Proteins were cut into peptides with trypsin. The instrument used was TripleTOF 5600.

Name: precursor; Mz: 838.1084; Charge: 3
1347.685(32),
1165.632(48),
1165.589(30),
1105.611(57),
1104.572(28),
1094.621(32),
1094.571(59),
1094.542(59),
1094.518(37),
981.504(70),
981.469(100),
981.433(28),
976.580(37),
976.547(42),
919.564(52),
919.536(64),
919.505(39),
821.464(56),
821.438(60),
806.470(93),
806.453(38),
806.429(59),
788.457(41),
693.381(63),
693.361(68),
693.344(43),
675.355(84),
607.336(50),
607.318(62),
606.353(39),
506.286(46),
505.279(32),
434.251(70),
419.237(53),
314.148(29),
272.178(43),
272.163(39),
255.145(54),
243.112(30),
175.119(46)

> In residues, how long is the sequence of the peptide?
A total of 20 residues.

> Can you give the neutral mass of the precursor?
Evaluating 3 × (m/z − 1.00728) gives 2511.303 Da.

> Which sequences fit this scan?
(itraq8)-EATSLLGENQALC(cam)TITSFPR
Estimated probability: 99%

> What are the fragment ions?
  175.119 y1
  255.145 y2-NH3
  419.237 y3
  434.251 b1
  607.318 y5
  675.355 b4-H2O
  693.381 b4
  788.457 b5-H2O
  806.453 b5
  821.464 y7
  919.536 b6
  976.547 b7
  981.469 y8
  1094.571 y9
  1105.611 b8
  1165.589 y10
  1347.685 b10

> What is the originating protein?
Glutamate--cysteine ligase (GCLC, A0ABI7Z9E1), residues 109 to 128.

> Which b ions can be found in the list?
b1, b4, b5, b6, b7, b8 and b10.

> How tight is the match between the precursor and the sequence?
The deviation from the calculated m/z of 838.1055 is +3.5 ppm.